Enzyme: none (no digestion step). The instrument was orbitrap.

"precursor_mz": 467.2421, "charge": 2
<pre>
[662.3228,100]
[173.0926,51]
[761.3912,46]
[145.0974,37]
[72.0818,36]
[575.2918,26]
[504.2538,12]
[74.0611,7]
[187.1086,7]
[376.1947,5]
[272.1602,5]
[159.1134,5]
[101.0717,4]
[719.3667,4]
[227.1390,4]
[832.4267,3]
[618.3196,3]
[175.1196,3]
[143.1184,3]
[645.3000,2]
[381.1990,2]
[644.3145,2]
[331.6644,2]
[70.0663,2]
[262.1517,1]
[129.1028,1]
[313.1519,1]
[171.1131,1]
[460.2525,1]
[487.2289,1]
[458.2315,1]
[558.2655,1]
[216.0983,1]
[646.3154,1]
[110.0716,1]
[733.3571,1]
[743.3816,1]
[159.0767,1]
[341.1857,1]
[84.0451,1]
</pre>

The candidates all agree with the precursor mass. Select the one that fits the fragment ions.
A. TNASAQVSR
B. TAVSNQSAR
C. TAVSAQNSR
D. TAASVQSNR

C fits best.

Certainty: confident, 99%
Marked peaks:
662.3228 → y6
173.0926 → b2
761.3912 → y7
145.0974 → a2
72.0818 → imm. V
575.2918 → y5
504.2538 → y4
74.0611 → a1
187.1086 → int. VS
376.1947 → y3
272.1602 → b3
159.1134 → int. VS-CO
101.0717 → imm. Q
832.4267 → y8
175.1196 → y1
143.1184 → int. AV-CO
645.3000 → y6-NH3
381.1990 → y7++
644.3145 → y6-H2O
331.6644 → y6++
262.1517 → y2
171.1131 → int. AV
487.2289 → y4-NH3
458.2315 → parent-H2O++
558.2655 → y5-NH3
743.3816 → y7-H2O
159.0767 → int. SA
341.1857 → b4-H2O
84.0451 → imm. Q-NH3